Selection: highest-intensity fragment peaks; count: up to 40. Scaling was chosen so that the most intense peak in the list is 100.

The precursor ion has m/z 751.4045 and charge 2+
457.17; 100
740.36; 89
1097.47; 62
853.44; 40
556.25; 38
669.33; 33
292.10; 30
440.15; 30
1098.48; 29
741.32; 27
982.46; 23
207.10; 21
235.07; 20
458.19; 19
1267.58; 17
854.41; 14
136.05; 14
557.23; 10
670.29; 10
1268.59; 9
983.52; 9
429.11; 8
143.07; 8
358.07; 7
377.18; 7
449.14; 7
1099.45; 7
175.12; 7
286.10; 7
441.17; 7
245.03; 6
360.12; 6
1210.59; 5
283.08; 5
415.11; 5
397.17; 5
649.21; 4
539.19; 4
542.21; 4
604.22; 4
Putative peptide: AYGIDEIALVPGQR
Probability: 99%
Chemical formula: C67H108N18O21 | Calculated mass: 1500.7936 Da | Intensity explained: 91% | Bond coverage: 11 of 13 | Protein match: IMP dehydrogenase (Tery_3304, Q10ZB4) | Taxon: Trichodesmium erythraeum | Order taken from the database: A1-Y2, G12-Q13
Peak annotations: 136.05 (immonium Y); 175.12 (y1); 207.10 (a2); 235.07 (b2); 286.10 (y2-NH3); 292.10 (b3); 360.12 (y3); 377.18 (a4); 440.15 (y4-NH3); 441.17 (y4-NH3 M+1); 457.17 (y4); 458.19 (y4 M+1); 539.19 (y5-NH3); 556.25 (y5); 557.23 (y5 M+1); 649.21 (b6); 669.33 (y6); 670.29 (y6 M+1); 740.36 (y7); 741.32 (y7 M+1); 853.44 (y8); 854.41 (y8 M+1); 982.46 (y9); 983.52 (y9 M+1); 1097.47 (y10); 1098.48 (y10 M+1); 1210.59 (y11); 1267.58 (y12); 1268.59 (y12 M+1)

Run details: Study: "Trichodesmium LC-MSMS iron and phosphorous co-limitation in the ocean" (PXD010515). The sample was obtained from Trichodesmium erythraeum IMS101. Recorded for this sample: strain: IMS101. Digestion enzyme: trypsin. Tandem mass spectra were obtained on Orbitrap Fusion. Expect fragment mass errors of up to 0.5 m/z.